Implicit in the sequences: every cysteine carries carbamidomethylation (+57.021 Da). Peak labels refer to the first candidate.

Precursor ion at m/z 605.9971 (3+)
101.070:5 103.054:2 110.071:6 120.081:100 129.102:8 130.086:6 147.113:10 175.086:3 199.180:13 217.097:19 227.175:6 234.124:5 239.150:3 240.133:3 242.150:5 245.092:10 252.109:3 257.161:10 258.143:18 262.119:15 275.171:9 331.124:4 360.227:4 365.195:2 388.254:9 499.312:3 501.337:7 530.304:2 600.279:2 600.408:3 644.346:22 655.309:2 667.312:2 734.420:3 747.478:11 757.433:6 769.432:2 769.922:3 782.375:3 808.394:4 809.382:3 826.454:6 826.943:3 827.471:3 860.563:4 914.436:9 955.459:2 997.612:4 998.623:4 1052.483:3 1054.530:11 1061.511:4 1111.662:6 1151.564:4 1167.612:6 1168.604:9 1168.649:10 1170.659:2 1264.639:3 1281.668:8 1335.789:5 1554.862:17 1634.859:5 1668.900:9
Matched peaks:
147.113,y1 +K
275.171,y2 +Q
388.254,y3 +I
501.337,y4 +L
600.408,y5 +V
747.478,y6 +F
860.563,y7 +L
997.612,y8 +H
499.312,y8 2+
1111.662,y9 +N
734.420,y12 2+ +DQL
1554.862,y13 +S
1668.900,y14 +N
262.119,b2 +FN
129.102,y1-H2O
130.086,y1-NH3
257.161,y2-H2O
258.143,y2-NH3
1335.789,y11-NH3
245.092,b2-NH3
1052.483,b9-NH3
600.279,b10-NH3 2+
234.124,a2
199.180,int LI-CO
227.175,int LI
242.150,int QL
252.109,int NH
331.124,int SDQ
360.227,int LFV
365.195,int LNH
101.070,Q immonium
110.071,H immonium
120.081,F immonium
998.623,y8 M+1
First choice: FNSDQLNHLFVLIQK 0.99
Theoretical neutral mass: 1814.9679 Da
Explained intensity: 67%
Cleavages seen: 12 of 14
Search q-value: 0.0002
Neutral mass: 1814.969 Da
Order not shown by the fragments: D4-L6

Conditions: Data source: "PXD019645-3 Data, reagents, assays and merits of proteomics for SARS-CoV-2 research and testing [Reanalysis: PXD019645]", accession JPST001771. Experimental condition: material: cells. Proteins were subjected to digestion with trypsin. Instrument used: Orbitrap Fusion Lumos.